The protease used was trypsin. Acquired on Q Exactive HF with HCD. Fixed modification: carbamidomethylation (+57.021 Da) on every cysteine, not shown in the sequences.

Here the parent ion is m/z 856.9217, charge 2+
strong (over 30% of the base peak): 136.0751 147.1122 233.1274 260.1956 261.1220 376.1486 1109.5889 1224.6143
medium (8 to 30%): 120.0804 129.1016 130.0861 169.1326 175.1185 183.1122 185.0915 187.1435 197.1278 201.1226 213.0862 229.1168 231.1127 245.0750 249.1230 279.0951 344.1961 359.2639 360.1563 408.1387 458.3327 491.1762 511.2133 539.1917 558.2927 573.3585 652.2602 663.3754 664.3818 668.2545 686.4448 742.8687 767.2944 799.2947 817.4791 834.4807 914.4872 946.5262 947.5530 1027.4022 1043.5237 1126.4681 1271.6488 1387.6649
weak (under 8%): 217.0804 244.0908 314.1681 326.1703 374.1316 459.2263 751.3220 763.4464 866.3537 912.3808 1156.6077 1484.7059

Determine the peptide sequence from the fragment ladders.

Precursor: m/z 856.9217; charge: 2+; neutral mass: 1711.829 Da.

From a start of water plus a proton (19.018), the y ions read from the C-terminal end:
y1 147.1122: +128.0944 = K
y2 260.1956: +113.0834 = L/I
y3 359.2639: +99.0683 = V
y4 458.3327: +99.0688 = V
y5 573.3585: +115.0258 = D
y6 686.4448: +113.0863 = L/I
y7 817.4791: +131.0343 = M
y8 946.5262: +129.0471 = E
y9 1109.5889: +163.0627 = Y
y10 1224.6143: +115.0254 = D
y11 1387.6649: +163.0506 = Y
Interval from the last y ion to the full peptide (MH+): 325.17 = a gap that this step does not resolve

b ladder as read from the N-terminus, with a proton (1.007) as the base:
b2 229.1168: +228.1095 = tentatively D + L/I, or E + V, or M + P, order unknown
b3 326.1703: +97.0535 = P
b? 1027.4022: +701.2319 = a gap that this step does not resolve

Reading, N- to C-terminus: [228.1095]PYDYEMLDVVLK (unresolved stretches are given as masses). Read L as L or I.

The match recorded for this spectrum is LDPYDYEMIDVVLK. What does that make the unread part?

LD weighs 228.111, for the gap of 228.1095.
Its calculated mass is 1711.838 Da, and the precursor gives 1711.829.

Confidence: 0.99
Annotation:
ion	m/z
int. DPY	376.1486
y10	1224.6143
immonium Y	136.0751
y1	147.1122
y2	260.1956
y9	1109.5889
y8	946.5262
y7	817.4791
y11	1387.6649
y4	458.3327
y1-18	129.1016
b8	1027.4022
y3	359.2639
a2	201.1226
b2	229.1168
int. PYDYE	668.2545
y1-17	130.0861
y12^2	742.8687
y5	573.3585
y6	686.4448
int. MID	360.1563
int. DYE	408.1387
int. DPYD	491.1762
int. PYDYEM	799.2947
int. DVV	314.1681
int. MIDV	459.2263
b3	326.1703